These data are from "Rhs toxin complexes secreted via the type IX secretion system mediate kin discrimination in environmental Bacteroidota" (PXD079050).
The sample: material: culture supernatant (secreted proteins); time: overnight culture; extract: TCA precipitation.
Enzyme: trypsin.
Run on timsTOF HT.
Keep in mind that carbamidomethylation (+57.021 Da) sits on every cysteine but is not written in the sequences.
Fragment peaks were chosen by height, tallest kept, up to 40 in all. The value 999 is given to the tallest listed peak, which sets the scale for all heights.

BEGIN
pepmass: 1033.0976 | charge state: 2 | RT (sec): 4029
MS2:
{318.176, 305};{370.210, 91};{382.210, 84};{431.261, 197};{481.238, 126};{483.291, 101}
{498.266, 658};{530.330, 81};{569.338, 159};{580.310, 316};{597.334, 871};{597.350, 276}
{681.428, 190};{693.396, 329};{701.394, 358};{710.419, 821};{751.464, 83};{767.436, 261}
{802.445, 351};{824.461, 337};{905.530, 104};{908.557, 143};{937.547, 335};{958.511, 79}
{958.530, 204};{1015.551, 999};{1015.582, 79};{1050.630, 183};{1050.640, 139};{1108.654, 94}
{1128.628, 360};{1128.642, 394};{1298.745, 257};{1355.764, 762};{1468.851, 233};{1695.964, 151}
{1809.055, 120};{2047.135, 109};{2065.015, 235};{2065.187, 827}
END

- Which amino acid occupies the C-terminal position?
  It is lysine (K).

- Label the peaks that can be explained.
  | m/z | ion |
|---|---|
| 318.176 | y3 |
| 431.261 | y4 |
| 530.330 | y5 |
| 701.394 | y7 |
| 802.445 | y8 |
| 958.530 | y10 |
| 1015.551 | y11 |
| 1128.642 | y12 |
| 1298.745 | y14 |
| 1355.764 | y15 |
| 1468.851 | y16 |
| 1695.964 | y19 |
| 1809.055 | y20 |
| 370.210 | b4 |
| 498.266 | b6 |
| 597.334 | b7 |
| 710.419 | b8 |
| 767.436 | b9 |
| 824.461 | b10 |
| 937.547 | b11 |
| 1050.630 | b12 |
| 481.238 | b6-NH3 |
| 580.310 | b7-NH3 |
| 693.396 | b8-NH3 |
| 569.338 | a7 |
| 2065.187 | parent |

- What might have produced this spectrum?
  NAALGAVLGGIIGGVTGNVIGNK
Confidence in the match: 0.99

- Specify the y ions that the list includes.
  y3, y4, y5, y7, y8, y10, y11, y12, y14, y15, y16, y19 and y20.